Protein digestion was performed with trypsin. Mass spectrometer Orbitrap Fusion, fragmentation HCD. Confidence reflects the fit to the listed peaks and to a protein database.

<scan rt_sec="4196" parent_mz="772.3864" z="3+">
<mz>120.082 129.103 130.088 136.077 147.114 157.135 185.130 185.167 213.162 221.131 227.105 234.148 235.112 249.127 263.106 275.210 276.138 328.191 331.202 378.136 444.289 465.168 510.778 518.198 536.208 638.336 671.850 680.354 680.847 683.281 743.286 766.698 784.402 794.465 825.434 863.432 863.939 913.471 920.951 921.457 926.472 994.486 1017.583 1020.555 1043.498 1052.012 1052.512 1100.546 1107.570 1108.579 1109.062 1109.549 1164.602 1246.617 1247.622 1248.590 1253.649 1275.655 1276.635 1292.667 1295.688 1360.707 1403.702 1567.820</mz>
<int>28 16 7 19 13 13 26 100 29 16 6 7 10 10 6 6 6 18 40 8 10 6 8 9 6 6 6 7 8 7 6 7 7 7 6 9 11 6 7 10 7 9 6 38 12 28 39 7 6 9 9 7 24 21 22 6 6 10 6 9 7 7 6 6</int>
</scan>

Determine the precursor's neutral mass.
The expression (m/z − 1.00728) × 3 evaluates to 2314.137 Da.

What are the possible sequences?
VIDFDSAFQQGSPEYENLKK 99%

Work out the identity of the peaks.
m/z 147.11: y1+
m/z 275.21: y2+
m/z 1020.56: y8+
m/z 510.78: y8++
m/z 1107.57: y9+
m/z 1164.60: y10+
m/z 1292.67: y11+
m/z 784.40: y13++
m/z 863.43: y15++
m/z 920.95: y16++
m/z 994.49: y17++
m/z 213.16: b2+
m/z 328.19: b3+
m/z 129.10: y1-H2O+
m/z 130.09: y1-NH3+
m/z 1403.70: y12-NH3+
m/z 1043.50: y18-NH3++
m/z 185.17: a2+
m/z 227.11: int(PE)
m/z 235.11: int(DF-CO)
m/z 263.11: int(DF)
m/z 276.14: int(FQ)
m/z 378.14: int(DFD)
m/z 465.17: int(DFDS)
m/z 536.21: int(EYEN)
m/z 120.08: imm(F)
m/z 136.08: imm(Y)
m/z 863.94: y15++ isotope
m/z 921.46: y16++ isotope

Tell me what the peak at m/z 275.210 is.
The peak at m/z 275.210 comes from y2+, that is, the last 2 residues (KK), charge 1+.

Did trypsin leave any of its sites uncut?
1 skipped, after K19.

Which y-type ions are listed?
y1, y2, y8, y9, y10, y11, y13, y15, y16 and y17.

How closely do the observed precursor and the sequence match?
Compared with the calculated m/z (772.3779), the error amounts to +11.1 ppm.